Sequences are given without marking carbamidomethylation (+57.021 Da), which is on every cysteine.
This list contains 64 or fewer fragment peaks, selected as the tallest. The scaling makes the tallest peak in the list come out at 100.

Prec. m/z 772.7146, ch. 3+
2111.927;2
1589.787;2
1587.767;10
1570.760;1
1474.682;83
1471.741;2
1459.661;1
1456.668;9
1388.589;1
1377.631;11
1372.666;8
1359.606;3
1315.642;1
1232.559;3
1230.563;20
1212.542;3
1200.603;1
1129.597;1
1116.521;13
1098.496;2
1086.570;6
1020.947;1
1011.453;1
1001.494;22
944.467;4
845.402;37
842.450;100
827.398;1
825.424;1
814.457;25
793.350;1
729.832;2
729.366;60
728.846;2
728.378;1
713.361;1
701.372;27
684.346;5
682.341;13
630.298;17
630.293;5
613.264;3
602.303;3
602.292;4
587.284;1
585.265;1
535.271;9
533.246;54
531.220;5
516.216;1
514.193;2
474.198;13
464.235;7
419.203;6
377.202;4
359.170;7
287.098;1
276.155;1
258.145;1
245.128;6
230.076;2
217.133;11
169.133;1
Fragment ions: 842.450 -> b7, 1474.682 -> y13, 729.366 -> b6, 533.246 -> b4, 845.402 -> y7, 701.372 -> a6, 814.457 -> a7, 1001.494 -> y9, 1230.563 -> y11, 630.298 -> b5, 682.341 -> y6, 1116.521 -> y10, 474.198 -> int(FDNP), 1377.631 -> y12, 217.133 -> int(PF-CO), 1587.767 -> y14, 1456.668 -> y13-H2O, 535.271 -> y5, 1372.666 -> b12, 359.170 -> int(PFN), 464.235 -> y4, 245.128 -> int(PF), 419.203 -> b3, 1086.570 -> b9, 531.220 -> int(PFNDG), 944.467 -> y8, 377.202 -> y3, 602.303 -> a5, 1212.542 -> y11-H2O, 728.846 -> y13-H2O 2+, 1471.741 -> b13, 230.076 -> int(DN), 258.145 -> y2-H2O, 276.155 -> y2, 825.424 -> b7-NH3, 287.098 -> int(NDG), 1315.642 -> b11, 516.216 -> b4-NH3, 827.398 -> y7-H2O
Candidate: RFDNPVLPFNDGVYFASTEK (0.99)
Modified residues: none | Error: -0.1 ppm | Intensity explained: 93% | Bonds covered: 16 of 19 | Observed mass: 2315.122 Da | Order taken from the database: R1-D3, E19-K20

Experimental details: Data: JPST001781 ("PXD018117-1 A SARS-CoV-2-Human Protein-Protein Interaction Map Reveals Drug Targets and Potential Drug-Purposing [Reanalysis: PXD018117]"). The proteins had been digested by trypsin. Instrument used: Q Exactive Plus.